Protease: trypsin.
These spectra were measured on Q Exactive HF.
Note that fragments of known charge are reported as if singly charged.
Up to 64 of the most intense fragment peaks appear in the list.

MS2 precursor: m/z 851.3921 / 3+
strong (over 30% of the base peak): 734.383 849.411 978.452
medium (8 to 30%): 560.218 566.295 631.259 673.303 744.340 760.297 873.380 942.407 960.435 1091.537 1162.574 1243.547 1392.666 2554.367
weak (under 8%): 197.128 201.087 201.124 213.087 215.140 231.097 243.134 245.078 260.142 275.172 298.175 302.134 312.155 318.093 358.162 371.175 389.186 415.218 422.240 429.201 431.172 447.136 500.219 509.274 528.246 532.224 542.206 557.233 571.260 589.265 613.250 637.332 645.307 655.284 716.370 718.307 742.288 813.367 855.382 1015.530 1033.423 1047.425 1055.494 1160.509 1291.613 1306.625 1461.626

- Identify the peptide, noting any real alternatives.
  ISDDELAEC(+71.04)ITEAIEDPAGSFGAK - 0.90

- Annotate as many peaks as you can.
  197.128: internal-IT-H2O
201.087: internal-AE
201.124: b2
213.087: internal-DP
215.140: internal-IT
231.097: internal-TE
243.134: internal-EL
245.078: internal-DE
275.172: y3
302.134: internal-TEA
318.093: internal-SDD
358.162: internal-DEL
371.175: internal-C(+71.04)IT-H2O
389.186: internal-C(+71.04)IT
415.218: internal-ITEA
422.240: y4
429.201: internal-DELA
431.172: b4
447.136: internal-SDDE
509.274: y5
532.224: a5
542.206: b5-H2O
560.218: b5
566.295: y6
637.332: y7
645.307: a6
673.303: b6
716.370: y8-H2O
734.383: y8
744.340: b7
849.411: y9
855.382: b8-H2O
873.380: b8
960.435: y10-H2O
978.452: y10
1047.425: b9
1091.537: y11
1160.509: b10
1162.574: y12
1243.547: b11-H2O
1291.613: y13
1392.666: y14
1461.626: b13

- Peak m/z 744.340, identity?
  At m/z 744.340: b7, corresponding to the first 7 residues (ISDDELA), charge 1+.